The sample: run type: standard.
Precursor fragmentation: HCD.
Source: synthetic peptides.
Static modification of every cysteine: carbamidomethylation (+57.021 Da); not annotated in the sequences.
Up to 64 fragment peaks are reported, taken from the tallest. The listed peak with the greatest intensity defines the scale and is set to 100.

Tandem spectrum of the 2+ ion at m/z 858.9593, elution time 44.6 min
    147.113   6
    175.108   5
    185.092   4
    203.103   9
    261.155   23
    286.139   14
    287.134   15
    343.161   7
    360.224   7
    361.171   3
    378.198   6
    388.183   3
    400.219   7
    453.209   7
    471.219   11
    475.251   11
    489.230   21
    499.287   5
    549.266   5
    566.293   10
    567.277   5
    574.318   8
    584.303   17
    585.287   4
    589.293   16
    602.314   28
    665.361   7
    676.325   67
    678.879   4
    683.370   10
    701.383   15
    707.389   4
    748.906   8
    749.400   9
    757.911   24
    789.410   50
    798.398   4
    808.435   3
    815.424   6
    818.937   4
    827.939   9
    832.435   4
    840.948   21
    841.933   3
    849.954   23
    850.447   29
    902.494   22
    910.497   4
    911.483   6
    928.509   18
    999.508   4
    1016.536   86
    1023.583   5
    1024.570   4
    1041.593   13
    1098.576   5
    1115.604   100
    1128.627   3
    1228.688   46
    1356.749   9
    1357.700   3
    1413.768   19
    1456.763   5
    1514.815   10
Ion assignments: 147.11 y1 | 175.11 a2 | 185.09 b2-H2O | 203.10 b2 | 261.16 y2 | 286.14 b3-H2O | 287.13 internal TGQ | 343.16 b4-H2O | 360.22 y3 | 361.17 b4 | 388.18 internal TTGQ | 400.22 internal TGQI | 471.22 b5-H2O | 475.25 y4 | 489.23 b5 | 574.32 a6 | 584.30 b6-H2O | 585.29 b6-NH3 | 589.29 y5 | 602.31 b6 | 676.33 y6 | 678.88 y12²⁺ | 683.37 b7-H2O | 701.38 b7 | 707.39 y13²⁺ | 748.91 y14-H2O²⁺ | 749.40 y14-NH3²⁺ | 757.91 y14²⁺ | 789.41 y7 | 798.40 b8-NH3 | 808.44 y15²⁺ | 815.42 b8 | 849.95 p-H2O²⁺ | 850.45 p-NH3²⁺ | 902.49 y8 | 910.50 b9-H2O | 911.48 b9-NH3 | 928.51 b9 | 999.51 y9-NH3 | 1016.54 y9 | 1023.58 b10-H2O | 1024.57 b10-NH3 | 1041.59 b10 | 1098.58 y10-NH3 | 1115.60 y10 | 1128.63 b11 | 1228.69 y11 | 1356.75 y12 | 1357.70 b13 | 1413.77 y13 | 1456.76 b14 | 1514.82 y14
ID: TTTGQIVNLLSNDVNK (secure)
Error: -0.8 ppm
Share of listed intensity explained: 91%
Cleavages seen: 15 of 15